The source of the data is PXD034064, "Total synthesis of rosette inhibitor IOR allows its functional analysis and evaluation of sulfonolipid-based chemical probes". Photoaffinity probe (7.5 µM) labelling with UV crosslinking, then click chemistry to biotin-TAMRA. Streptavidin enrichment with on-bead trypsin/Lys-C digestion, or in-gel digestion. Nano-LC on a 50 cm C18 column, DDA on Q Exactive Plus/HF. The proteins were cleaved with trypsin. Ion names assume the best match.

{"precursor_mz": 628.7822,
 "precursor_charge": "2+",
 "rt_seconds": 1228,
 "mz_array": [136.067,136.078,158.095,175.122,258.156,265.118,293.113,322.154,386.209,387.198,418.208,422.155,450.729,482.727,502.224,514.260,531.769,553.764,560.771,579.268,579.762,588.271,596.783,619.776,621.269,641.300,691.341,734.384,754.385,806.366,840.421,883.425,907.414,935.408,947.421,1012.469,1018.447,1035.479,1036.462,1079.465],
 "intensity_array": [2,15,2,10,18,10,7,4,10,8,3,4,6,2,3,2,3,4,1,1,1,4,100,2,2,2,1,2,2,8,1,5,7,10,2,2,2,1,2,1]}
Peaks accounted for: 322.15 y2; 418.21 y6^2; 482.73 y7^2; 293.11 b2; 422.16 b3; 691.34 b5; 806.37 b6; 935.41 b7; 258.16 y2-CH4SO; 387.20 y3-CH4SO; 502.22 y4-CH4SO; 386.21 y6-CH4SO^2; 947.42 y7-NH3; 450.73 y7-CH4SO^2; 1018.45 b8-CH4SO; 265.12 a2; 907.41 a7; 596.78 parent-CH4SO^2; 619.78 parent-H2O^2; 514.26 int EIRD
Top candidate: YEEIRDEM(ox)R
P(correct): 99%
Runners-up: none
Elemental formula: C51H81N15O20S
Monoisotopic mass: 1255.5503 Da
Explained intensity: 76%
Bond coverage: 5 of 8
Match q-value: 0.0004
Precursor neutral mass: 1255.550 Da
Order not fixed by the main ion series: Y1-E2, I4-R5, M8-R9